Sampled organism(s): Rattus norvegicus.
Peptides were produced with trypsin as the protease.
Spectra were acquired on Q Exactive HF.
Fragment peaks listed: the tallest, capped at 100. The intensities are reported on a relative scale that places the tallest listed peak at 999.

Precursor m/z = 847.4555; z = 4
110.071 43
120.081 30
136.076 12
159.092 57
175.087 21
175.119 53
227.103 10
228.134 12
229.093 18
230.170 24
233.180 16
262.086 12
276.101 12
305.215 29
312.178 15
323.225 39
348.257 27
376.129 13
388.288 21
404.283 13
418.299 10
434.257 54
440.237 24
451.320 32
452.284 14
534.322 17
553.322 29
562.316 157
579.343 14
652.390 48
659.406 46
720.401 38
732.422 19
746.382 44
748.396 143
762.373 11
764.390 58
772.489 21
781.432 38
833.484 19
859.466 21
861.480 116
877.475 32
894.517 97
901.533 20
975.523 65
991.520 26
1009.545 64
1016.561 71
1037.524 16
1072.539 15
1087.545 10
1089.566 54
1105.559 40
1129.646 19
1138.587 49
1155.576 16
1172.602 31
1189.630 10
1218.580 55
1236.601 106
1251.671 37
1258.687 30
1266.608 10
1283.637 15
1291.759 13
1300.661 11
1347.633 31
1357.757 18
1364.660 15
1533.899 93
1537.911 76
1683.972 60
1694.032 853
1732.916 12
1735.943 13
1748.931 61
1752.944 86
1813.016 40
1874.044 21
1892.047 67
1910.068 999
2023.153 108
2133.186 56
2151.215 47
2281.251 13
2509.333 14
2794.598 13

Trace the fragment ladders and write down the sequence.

For the precursor at m/z 847.4555 in charge state 4+, the neutral mass is 3385.793 Da.

y ions read from the C-terminal end; the starting point is water plus a proton (19.018):
y1 175.119: +156.101 = R
y2 312.178: +137.059 = H
y3 440.237: +128.059 = Q
y4 553.322: +113.085 = L/I
y5 652.390: +99.068 = V
y6 781.432: +129.042 = E
y7 894.517: +113.085 = L/I
y8 1009.545: +115.028 = D
y9 1138.587: +129.042 = E
y10 1251.671: +113.084 = L/I
y11 1683.972: +432.301 = K(+304.21)
y12 1813.016: +129.044 = E
y13 1910.068: +97.052 = P
y14 2023.153: +113.085 = L/I
y15 2151.215: +128.062 = Q
What is left from the last y ion to MH+: 1235.59 = unidentified residues

b series | from N-terminus | start H+ (1.007):
b1 434.257: +433.250 = E with the terminal +304.21
b2 562.316: +128.059 = Q
b3 748.396: +186.080 = W
b4 861.480: +113.084 = L/I
b5 975.523: +114.043 = N
b6 1089.566: +114.043 = N
b7 1236.601: +147.035 = M(+15.99)
b8 1364.660: +128.059 = Q

Matched peptide: [+304.2071]-EQWLNNM[+15.9949]QIPEK[+304.2071]LEDLEVIQHR. Calculated mass: 3385.795 Da. The ladders do not distinguish L from I.

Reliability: 0.99
Ion assignments:
1910.07 → y13
562.32 → b2
748.40 → b3
861.48 → b4
2023.15 → y14
1236.60 → b7
894.52 → y7
1016.56 → internal PEK[+304.2071]LED
1892.05 → y13-H2O
975.52 → b5
1009.55 → y8
1683.97 → y11
159.09 → imm W
2133.19 → y15-H2O
1089.57 → b6
434.26 → b1
175.12 → y1
1138.59 → y9
652.39 → y5
2151.22 → y15
659.41 → internal PEK[+304.2071]
110.07 → imm H
1813.02 → y12
781.43 → y6
720.40 → a3
1251.67 → y10
1172.60 → b7-CH4SO
1347.63 → b8-NH3
305.22 → cleaved tag
553.32 → y4
440.24 → y3
772.49 → internal IPEK[+304.2071]
901.53 → internal PEK[+304.2071]LE
833.48 → y11-H2O++
229.09 → internal NN
534.32 → a2
1364.66 → b8
1072.54 → b6-NH3
312.18 → y2
376.13 → internal NNM[+15.9949]
276.10 → internal M[+15.9949]Q
228.13 → internal LN
262.09 → internal NM[+15.9949]
1300.66 → b8-CH4SO
227.10 → internal PE
1189.63 → b14++